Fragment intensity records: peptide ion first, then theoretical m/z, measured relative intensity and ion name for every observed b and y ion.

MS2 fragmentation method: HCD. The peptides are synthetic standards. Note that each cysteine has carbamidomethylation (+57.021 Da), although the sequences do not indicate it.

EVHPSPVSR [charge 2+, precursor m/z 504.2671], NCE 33
175.119/60 = y1
262.151/20 = y2
321.682/50 = y6^2+
366.177/240 = b3
390.212/210 = y7^2+
458.272/60 = y4
545.304/80 = y5
642.357/999 = y6
779.416/50 = y7

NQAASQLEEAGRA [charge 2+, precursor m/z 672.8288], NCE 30
243.109/999 = b2
303.178/160 = y3
314.146/649 = b3
374.215/200 = y4
385.183/220 = b4
472.215/70 = b5
503.257/230 = y5
600.274/30 = b6
632.300/360 = y6
713.358/40 = b7
745.384/390 = y7
873.442/250 = y8
960.474/809 = y9
1031.512/789 = y10
1102.549/899 = y11

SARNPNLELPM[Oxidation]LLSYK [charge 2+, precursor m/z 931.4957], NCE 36
147.113/250 = y1
310.176/260 = y2
315.178/120 = b3
397.208/390 = y3
429.220/110 = b4
441.725/120 = b8^2+
498.267/120 = b9^2+
510.292/140 = y4
546.793/100 = b10^2+
620.311/70 = b11^2+
623.376/60 = y5
640.316/60 = b6
676.853/30 = b12^2+
753.400/120 = b7
867.464/100 = y7
882.443/799 = b8
995.527/999 = b9
1109.591/20 = y9
1239.615/70 = b11
1352.699/20 = b12

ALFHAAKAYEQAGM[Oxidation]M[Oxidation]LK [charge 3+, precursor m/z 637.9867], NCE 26
147.113/174 = y1
185.128/333 = b2
260.197/79 = y2
306.148/32 = y5^2+
332.197/79 = b3
341.667/32 = y6^2+
405.735/32 = b8^2+
407.232/32 = y3
469.256/349 = b4
487.266/190 = b9^2+
540.293/286 = b5
551.788/317 = b10^2+
554.268/32 = y4
611.289/840 = y5
615.817/333 = b11^2+
651.336/460 = b12^2+
679.846/32 = b13^2+
682.326/714 = y6
686.834/412 = y12^2+
722.352/999 = y13^2+
739.425/95 = b7
753.364/111 = b14^2+
790.882/984 = y14^2+
810.385/333 = y7
826.882/127 = b15^2+
864.416/587 = y15^2+
939.427/206 = y8
973.525/48 = b9
1173.528/32 = y10

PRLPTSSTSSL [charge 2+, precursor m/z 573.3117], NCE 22
132.102/217 = y1
219.134/999 = y2
254.161/188 = b2
306.166/348 = y3
367.245/217 = b3
370.208/29 = b7^2+
407.214/130 = y4
420.732/145 = b8^2+
464.248/362 = b9^2+
494.246/130 = y5
507.764/956 = b10^2+
565.346/217 = b5
581.278/101 = y6
652.378/174 = b6
739.410/246 = b7
779.378/174 = y8
840.457/536 = b8
892.462/145 = y9
927.489/811 = b9
1014.521/348 = b10
1048.563/14 = y10

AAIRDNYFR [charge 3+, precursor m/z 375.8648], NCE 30
143.081/100 = b2
175.119/360 = y1
322.187/130 = y2
435.714/150 = y6^2+
485.251/60 = y3
492.257/999 = y7^2+
527.294/10 = b5
527.775/959 = y8^2+
599.294/100 = y4
641.337/40 = b6
714.321/100 = y5

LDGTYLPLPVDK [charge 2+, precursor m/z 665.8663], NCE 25
147.113/20 = y1
229.118/160 = b2
262.140/50 = y2
286.140/50 = b3
334.703/10 = y6^2+
387.187/100 = b4
458.261/330 = y4
550.251/150 = b5
571.345/20 = y5
663.335/110 = b6
668.398/999 = y6
760.388/20 = b7
781.482/360 = y7
873.472/40 = b8
944.545/380 = y8
1045.593/50 = y9
1069.593/10 = b10
1102.614/240 = y10
1217.641/100 = y11